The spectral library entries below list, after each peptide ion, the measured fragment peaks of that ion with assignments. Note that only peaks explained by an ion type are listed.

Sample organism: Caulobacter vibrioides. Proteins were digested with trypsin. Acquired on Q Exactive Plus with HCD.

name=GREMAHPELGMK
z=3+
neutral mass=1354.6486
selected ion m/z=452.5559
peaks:
peak 104.053 19 "imm. M"
peak 110.072 100 "imm. H"
peak 129.102 54 "y1-H2O"
peak 130.086 49 "y1-NH3"
peak 147.113 41 "y1"
peak 199.108 14 "internal PE-CO"
peak 227.102 26 "internal PE"
peak 335.173 13 "y3"
peak 337.681 34 "y6^2+"
peak 340.185 7 "internal PEL"
peak 341.658 23 "b6^2+"
peak 397.206 15 "y7-H2O^2+"
peak 448.259 16 "y4"
peak 454.704 30 "b8^2+"
peak 474.212 4 "b4"
peak 511.247 13 "b9^2+"
peak 517.255 20 "a5"
peak 539.759 34 "b10^2+"
peak 545.248 48 "b5"
peak 577.302 10 "y5"
peak 654.312 18 "a6"
peak 674.354 34 "y6"
peak 682.309 60 "b6"
$$$$
ID confidence: 99%

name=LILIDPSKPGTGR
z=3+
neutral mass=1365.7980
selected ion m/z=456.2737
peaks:
peak 175.119 15 "y1"
peak 199.180 100 "a2"
peak 227.175 40 "b2"
peak 244.133 2 "y5^2+"
peak 300.118 2 "internal DPS"
peak 308.182 6 "y6^2+"
peak 313.188 11 "internal PSK"
peak 342.202 6 "internal LID"
peak 391.218 3 "y8-H2O^2+"
peak 400.225 51 "y8^2+"
peak 487.262 56 "y5"
peak 514.278 8 "y10^2+"
peak 570.823 12 "y11^2+"
peak 615.358 2 "y6"
peak 702.387 7 "y7"
peak 799.442 38 "y8"
peak 914.472 10 "y9"
$$$$
ID confidence: 99%

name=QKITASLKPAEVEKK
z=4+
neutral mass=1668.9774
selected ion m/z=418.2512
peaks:
peak 129.102 100 "y1-H2O"
peak 130.086 3 "y1-NH3"
peak 141.102 7 "internal PA-CO"
peak 147.113 8 "y1"
peak 169.097 3 "internal PA"
peak 226.154 2 "internal KP"
peak 239.151 6 "b2-H2O"
peak 240.134 22 "b2-NH3"
peak 242.186 7 "internal KI"
peak 252.164 3 "y4^2+"
peak 275.208 13 "y2"
peak 298.139 6 "internal PAE"
peak 353.218 8 "b3-NH3"
peak 386.240 7 "y3-H2O"
peak 400.731 13 "y7^2+"
peak 404.251 7 "y3"
peak 413.997 3 "p-NH3^4+"
peak 454.268 3 "b4-NH3"
peak 464.776 7 "y8^2+"
peak 503.320 4 "y4"
peak 525.304 4 "b5-NH3"
peak 564.835 3 "y10^2+"
peak 565.333 4 "y10^2+ isotope"
peak 632.363 3 "y5"
peak 782.434 3 "y7-H2O"
peak 800.454 20 "y7"
$$$$
ID confidence: 99%

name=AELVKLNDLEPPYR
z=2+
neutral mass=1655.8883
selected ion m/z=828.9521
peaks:
peak 173.092 7 "a2"
peak 175.119 10 "y1"
peak 185.165 7 "internal LV-CO"
peak 201.087 51 "b2"
peak 213.160 2 "internal LV"
peak 228.171 16 "internal VK"
peak 243.134 3 "internal EL"
peak 286.176 7 "a3"
peak 314.171 82 "b3"
peak 341.252 1 "internal LVK"
peak 343.160 1 "internal LND"
peak 385.244 13 "a4"
peak 413.239 18 "b4"
peak 435.234 5 "y3"
peak 454.339 1 "internal LVKL"
peak 471.255 2 "internal KLND"
peak 514.274 1 "y4-H2O"
peak 515.263 11 "y4-NH3"
peak 532.288 100 "y4"
peak 541.336 2 "b5"
peak 614.326 1 "y10-NH3^2+"
peak 622.835 29 "y10^2+"
peak 636.409 5 "b6-H2O"
peak 654.417 13 "b6"
peak 661.330 10 "y5"
peak 672.370 9 "y11^2+"
peak 728.910 7 "y12^2+"
peak 768.466 2 "b7"
peak 774.415 21 "y6"
peak 784.421 1 "y13-H2O^2+"
peak 819.941 2 "p-H2O^2+"
peak 820.443 5 "p-NH3^2+"
peak 883.486 5 "b8"
peak 889.440 15 "y7"
peak 986.458 3 "y8-NH3"
peak 1003.483 52 "y8"
peak 1108.588 1 "b10-NH3"
peak 1116.568 69 "y9"
peak 1227.639 5 "y10-NH3"
peak 1244.662 44 "y10"
peak 1343.734 12 "y11"
peak 1456.808 1 "y12"
$$$$
ID confidence: 99%

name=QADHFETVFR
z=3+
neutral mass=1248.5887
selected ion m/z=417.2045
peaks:
peak 101.071 10 "a1"
peak 102.055 20 "imm. E"
peak 110.072 34 "imm. H"
peak 112.088 3 "imm. R-NH3"
peak 120.081 100 "imm. F"
peak 158.092 9 "y1-NH3"
peak 173.129 13 "internal TV-CO"
peak 175.119 51 "y1"
peak 182.093 2 "b2-H2O"
peak 183.076 3 "b2-NH3"
peak 201.123 8 "internal TV"
peak 217.592 12 "b4-H2O^2+"
peak 225.098 4 "internal DH-CO"
peak 253.093 11 "internal DH"
peak 291.127 3 "b5-H2O^2+"
peak 297.119 13 "b3-H2O"
peak 305.160 16 "y2-NH3"
peak 322.187 52 "y2"
peak 355.647 2 "b6-H2O^2+"
peak 406.179 10 "b7-H2O^2+"
peak 411.201 2 "p-H2O^3+"
peak 421.255 27 "y3"
peak 434.178 27 "b4-H2O"
peak 435.163 29 "b4-NH3"
peak 468.241 4 "y7^2+"
peak 522.304 36 "y4"
peak 582.230 13 "b5-NH3"
peak 633.336 4 "y5-H2O"
peak 651.348 27 "y5"
peak 711.273 11 "b6-NH3"
peak 798.413 18 "y6"
$$$$
ID confidence: 99%